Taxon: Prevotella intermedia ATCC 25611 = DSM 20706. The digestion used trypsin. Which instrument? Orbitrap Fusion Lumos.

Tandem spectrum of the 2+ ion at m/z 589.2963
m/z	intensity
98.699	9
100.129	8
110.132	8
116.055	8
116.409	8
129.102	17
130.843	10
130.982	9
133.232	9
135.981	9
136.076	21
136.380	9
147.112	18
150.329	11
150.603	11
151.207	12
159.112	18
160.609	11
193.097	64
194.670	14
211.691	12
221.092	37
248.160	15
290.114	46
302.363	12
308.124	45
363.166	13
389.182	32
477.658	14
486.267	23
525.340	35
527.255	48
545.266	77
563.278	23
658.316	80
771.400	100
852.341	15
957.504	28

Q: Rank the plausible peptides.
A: GYSVLGDTHTK, probability 0.99

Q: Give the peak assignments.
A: {"129.102": "y1-H2O", "136.076": "Y immonium", "147.112": "y1", "193.097": "a2", "221.092": "b2", "248.160": "y2", "290.114": "b3-H2O", "308.124": "b3", "389.182": "b4-H2O", "486.267": "y4", "658.316": "y6", "771.400": "y7", "957.504": "y9"}

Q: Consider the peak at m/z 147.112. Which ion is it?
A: m/z 147.112: y1, the last residue (K), charge 1+.

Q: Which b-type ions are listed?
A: b2 and b3.

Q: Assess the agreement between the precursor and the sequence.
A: Referenced to the computed m/z of 589.2960, the error is +0.5 ppm.